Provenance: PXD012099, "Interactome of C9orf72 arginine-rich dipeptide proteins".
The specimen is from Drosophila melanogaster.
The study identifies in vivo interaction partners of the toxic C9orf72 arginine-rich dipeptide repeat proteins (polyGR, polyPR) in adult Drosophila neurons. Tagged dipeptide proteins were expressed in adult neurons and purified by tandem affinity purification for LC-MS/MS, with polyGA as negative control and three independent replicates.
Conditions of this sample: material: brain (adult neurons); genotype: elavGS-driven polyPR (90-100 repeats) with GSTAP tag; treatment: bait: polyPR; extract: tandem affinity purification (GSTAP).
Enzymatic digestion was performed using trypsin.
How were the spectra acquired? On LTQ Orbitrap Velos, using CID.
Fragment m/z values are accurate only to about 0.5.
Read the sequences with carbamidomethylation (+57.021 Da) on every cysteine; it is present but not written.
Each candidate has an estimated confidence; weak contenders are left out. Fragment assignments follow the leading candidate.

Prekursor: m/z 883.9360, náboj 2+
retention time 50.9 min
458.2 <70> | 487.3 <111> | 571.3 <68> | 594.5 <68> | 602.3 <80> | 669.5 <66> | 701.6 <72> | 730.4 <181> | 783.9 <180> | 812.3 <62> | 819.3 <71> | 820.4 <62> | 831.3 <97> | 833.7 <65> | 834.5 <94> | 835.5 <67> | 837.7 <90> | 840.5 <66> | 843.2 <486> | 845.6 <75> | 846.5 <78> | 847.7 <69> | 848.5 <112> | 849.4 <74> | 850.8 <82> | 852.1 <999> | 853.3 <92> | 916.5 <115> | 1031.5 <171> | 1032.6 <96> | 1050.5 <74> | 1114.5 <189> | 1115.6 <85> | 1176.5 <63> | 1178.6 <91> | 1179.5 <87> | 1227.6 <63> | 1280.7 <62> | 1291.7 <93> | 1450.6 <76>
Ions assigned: 458.2 b4-H2O+, 487.3 y5+, 571.3 b5-H2O+, 602.3 y6+, 730.4 y7+, 783.9 y14++, 819.3 y15++, 845.6 y8+, 916.5 y9+, 1031.5 y10+, 1032.6 y10+ iso1, 1178.6 y11+, 1280.7 b11+, 1291.7 y12+, 1450.6 b13+
Top candidate: EAFQLM[Oxidation]DADKDGIIGK
Reliability: confident
Modifications: oxidation on M6
Chemical formula: C76H123N19O27S
Cleavages seen: 11 of 15
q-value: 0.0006
Measured neutral mass: 1765.857 Da
Order taken from the database: F3-Q4, G12-I13, I14-K16